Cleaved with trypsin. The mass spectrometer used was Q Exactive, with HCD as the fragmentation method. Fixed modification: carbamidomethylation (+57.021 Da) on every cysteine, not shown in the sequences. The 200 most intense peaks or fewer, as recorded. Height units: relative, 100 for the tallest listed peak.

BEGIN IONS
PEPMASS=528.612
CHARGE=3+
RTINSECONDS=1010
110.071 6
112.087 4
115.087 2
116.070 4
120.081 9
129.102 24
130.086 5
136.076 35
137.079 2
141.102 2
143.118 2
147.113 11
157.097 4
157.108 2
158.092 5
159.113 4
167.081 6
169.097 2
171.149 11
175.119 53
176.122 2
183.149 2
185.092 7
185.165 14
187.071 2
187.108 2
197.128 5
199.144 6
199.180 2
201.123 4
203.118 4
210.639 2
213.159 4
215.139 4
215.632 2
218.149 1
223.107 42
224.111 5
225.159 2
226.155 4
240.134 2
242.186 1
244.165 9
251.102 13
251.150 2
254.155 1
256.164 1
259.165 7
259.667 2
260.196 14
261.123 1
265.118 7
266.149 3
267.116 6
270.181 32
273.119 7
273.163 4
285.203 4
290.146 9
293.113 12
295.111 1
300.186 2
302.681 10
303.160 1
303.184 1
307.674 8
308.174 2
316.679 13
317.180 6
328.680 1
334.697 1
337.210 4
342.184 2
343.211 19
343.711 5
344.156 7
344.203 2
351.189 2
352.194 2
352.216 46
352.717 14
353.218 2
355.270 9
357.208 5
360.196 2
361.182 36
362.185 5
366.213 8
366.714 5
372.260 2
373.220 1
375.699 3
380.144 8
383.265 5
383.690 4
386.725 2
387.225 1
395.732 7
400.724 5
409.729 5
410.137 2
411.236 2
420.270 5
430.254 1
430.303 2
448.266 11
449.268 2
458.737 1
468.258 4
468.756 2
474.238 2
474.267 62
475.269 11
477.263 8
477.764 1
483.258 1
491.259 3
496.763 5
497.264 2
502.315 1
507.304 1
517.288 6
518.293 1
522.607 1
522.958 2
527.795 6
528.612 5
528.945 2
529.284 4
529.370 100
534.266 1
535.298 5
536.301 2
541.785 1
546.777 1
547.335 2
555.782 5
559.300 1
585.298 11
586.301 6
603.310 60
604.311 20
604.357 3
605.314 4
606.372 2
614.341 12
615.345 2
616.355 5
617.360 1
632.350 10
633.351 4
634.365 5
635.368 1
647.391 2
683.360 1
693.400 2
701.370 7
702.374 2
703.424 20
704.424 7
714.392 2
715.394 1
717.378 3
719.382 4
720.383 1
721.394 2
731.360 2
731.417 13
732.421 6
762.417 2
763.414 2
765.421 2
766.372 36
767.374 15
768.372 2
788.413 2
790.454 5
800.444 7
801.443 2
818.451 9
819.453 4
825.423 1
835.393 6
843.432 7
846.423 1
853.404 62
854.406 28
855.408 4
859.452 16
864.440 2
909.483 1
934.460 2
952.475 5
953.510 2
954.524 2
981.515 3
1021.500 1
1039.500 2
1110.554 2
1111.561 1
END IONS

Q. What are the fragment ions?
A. imm(R-17) (112.087), imm(Y) (136.076), imm(Y) isotope (137.079), int(PS-28) (157.097), y1-18 (157.108), y1-17 (158.092), int(SV-28) (159.113), int(PS-18) (167.081), int(SV-18) (169.097), y1 (175.119), y1 isotope (176.122), int(PS) (185.092), int(AD) (187.071), int(SV) (187.108), b3-18^2+ (215.632), int(SY-28) (223.107), int(SY-28) isotope (224.111), int(SY) (251.102), int(YP) (261.123), int(YE-28) (265.118), y2-17 (273.119), b4^2+ (273.163), b2 (285.203), y2 (290.146), int(YE) (293.113), b5-18^2+ (307.674), b5-18^2+ isotope (308.174), b5^2+ (316.679), b5^2+ isotope (317.180), y3-17 (344.156), b6-18^2+ (357.208), y3 (361.182), y3 isotope (362.185), b6^2+ (366.213), b6^2+ isotope (366.714), int(SYE) (380.144), y6^2+ (383.690), b7-18^2+ (400.724), b7^2+ (409.729), a3 (420.270), b3-18 (430.254), b3 (448.266), b3 isotope (449.268), y4 (474.267), y4 isotope (475.269), b8^2+ (491.259), prec-18^3+ (522.607), prec^3+ (528.612), prec^3+ isotope (528.945), b9-18^2+ (546.777), b9^2+ (555.782), y5-18 (585.298), y5-18 isotope (586.301), y5 (603.310), y5 isotope (604.311), a5 (604.357), y5 2nd isotope (605.314), b5-18 (614.341), b5-18 isotope (615.345), b5 (632.350), b5 isotope (633.351), a6 (703.424), a6 isotope (704.424), b6-17 (714.392), b6-17 isotope (715.394), b6 (731.417), b6 isotope (732.421), y6 (766.372), y6 isotope (767.374), y6 2nd isotope (768.372), a7 (790.454), b7-18 (800.444), b7-18 isotope (801.443), b7 (818.451), b7 isotope (819.453), y7-18 (835.393), y7 (853.404), y7 isotope (854.406), y7 2nd isotope (855.408), y8-18 (934.460), y8 (952.475), b8 (981.515), y9-18 (1021.500), y9 (1039.500), b9 (1110.554), b9 isotope (1111.561)

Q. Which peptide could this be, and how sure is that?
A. RKYPSVSYEIADR
Confidence: 0.99
Runners-up: none
Likely co-fragmented peptide: M(ox)FDFQKPK, 2+, precursor 528.76. Ions: y1 (147.113), y2 (244.165), b2 (295.111), y3 (372.260), b3 (410.137), y5 (647.391), y6 (762.417), y7 (909.483)